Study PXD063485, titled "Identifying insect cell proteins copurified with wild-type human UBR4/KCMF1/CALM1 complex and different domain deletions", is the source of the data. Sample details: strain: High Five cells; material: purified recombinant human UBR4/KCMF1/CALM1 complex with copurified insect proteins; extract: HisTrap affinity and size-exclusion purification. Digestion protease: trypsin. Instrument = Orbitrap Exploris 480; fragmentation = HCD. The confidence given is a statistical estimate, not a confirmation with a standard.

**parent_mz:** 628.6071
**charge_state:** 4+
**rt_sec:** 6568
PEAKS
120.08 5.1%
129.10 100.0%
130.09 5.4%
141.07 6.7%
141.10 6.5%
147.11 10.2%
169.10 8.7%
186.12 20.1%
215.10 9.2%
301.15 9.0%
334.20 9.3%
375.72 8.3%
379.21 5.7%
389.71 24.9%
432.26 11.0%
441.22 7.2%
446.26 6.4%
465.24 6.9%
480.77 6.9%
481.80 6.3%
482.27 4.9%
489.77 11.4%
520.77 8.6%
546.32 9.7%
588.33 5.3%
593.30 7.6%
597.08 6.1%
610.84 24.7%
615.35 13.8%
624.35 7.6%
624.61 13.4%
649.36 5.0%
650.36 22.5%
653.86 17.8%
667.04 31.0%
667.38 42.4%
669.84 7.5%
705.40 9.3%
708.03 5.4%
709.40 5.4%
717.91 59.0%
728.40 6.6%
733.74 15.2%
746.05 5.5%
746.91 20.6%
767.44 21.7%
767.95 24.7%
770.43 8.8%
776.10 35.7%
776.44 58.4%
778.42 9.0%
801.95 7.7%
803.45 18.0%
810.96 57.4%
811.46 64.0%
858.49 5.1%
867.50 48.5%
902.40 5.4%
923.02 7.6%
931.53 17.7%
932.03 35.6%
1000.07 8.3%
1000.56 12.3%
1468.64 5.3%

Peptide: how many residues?
Residues: 22.

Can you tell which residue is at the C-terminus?
Lysine [K].

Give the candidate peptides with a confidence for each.
GKDVIHQLSVTLEELYRGAVRK
Posterior probability: 99%

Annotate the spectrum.
129.10 = y1-H2O, 130.09 = y1-NH3, 147.11 = y1, 169.10 = b2-NH3, 186.12 = b2, 215.10 = internal-DV, 301.15 = b3, 379.21 = internal-IHQ, 389.71 = b7 2+, 446.26 = b8 2+, 465.24 = internal-DVIH, 480.77 = b9-H2O 2+, 481.80 = y8 2+, 489.77 = b9 2+, 546.32 = y9 2+, 610.84 = y10 2+, 624.35 = precursor-NH3 4+, 650.36 = b6, 667.04 = y17 3+, 667.38 = y11 2+, 709.40 = y12-NH3 2+, 717.91 = y12 2+, 767.44 = y13 2+, 767.95 = y13 2+ iso1, 776.10 = y20 3+, 776.44 = y20 3+ iso1, 778.42 = b7, 801.95 = y14-H2O 2+, 810.96 = y14 2+, 811.46 = y14 2+ iso1, 858.49 = y15-H2O 2+, 867.50 = y15 2+, 923.02 = y16-NH3 2+, 931.53 = y16 2+, 932.03 = y16 2+ iso1, 1000.07 = y17 2+, 1000.56 = y17 2+ iso1